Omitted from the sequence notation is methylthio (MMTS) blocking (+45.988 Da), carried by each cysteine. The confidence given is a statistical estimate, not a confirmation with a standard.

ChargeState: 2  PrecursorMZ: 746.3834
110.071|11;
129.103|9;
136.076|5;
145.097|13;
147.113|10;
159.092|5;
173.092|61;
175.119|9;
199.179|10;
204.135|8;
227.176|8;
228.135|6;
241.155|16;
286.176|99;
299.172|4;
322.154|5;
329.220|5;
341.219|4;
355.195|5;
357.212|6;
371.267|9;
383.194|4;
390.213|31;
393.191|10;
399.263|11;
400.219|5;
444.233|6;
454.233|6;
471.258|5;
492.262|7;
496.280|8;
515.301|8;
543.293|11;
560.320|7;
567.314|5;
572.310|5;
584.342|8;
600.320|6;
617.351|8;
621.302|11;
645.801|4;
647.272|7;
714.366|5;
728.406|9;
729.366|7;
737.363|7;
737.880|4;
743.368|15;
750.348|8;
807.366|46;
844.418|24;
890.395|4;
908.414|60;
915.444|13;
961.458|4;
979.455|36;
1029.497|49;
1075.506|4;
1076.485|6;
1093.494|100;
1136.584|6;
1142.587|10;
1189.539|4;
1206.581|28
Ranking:
1. TALINATGEEVAM[+15.9949]R [0.99]
PTMs: oxidation on M13
Molecular formula: C61H106N18O23S
Intensity explained: 74%
Observed mass: 1490.752 Da
Residues whose order the peaks leave open: T1-A2
Peak identities: a2 at 145.097 | b2 at 173.092 | y1 at 175.119 | internal LI-28 at 199.179 | internal LI at 227.176 | internal IN at 228.135 | b3 at 286.176 | internal INA at 299.172 | y2 at 322.154 | internal LIN at 341.219 | a4 at 371.267 | y3 at 393.191 | b4 at 399.263 | internal INAT at 400.219 | y4 at 492.262 | b5-17 at 496.280 | b6-17 at 567.314 | b6 at 584.342 | y5 at 621.302 | precursor-18(2+) at 737.363 | y7-64 at 743.368 | y6 at 750.348 | y7 at 807.366 | y8-64 at 844.418 | y8-18 at 890.395 | y8 at 908.414 | y9 at 979.455 | y10-64 at 1029.497 | y10 at 1093.494 | y11-64 at 1142.587 | y11-17 at 1189.539 | y11 at 1206.581

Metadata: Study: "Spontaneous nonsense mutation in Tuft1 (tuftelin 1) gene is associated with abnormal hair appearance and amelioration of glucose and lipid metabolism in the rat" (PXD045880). Material from Rattus norvegicus was analysed. Sample conditions: strain: BXH6 recombinant inbred; material: liver; genotype: wild type. Digested with trypsin. MS/MS on Orbitrap Exploris 480, fragmentation by HCD.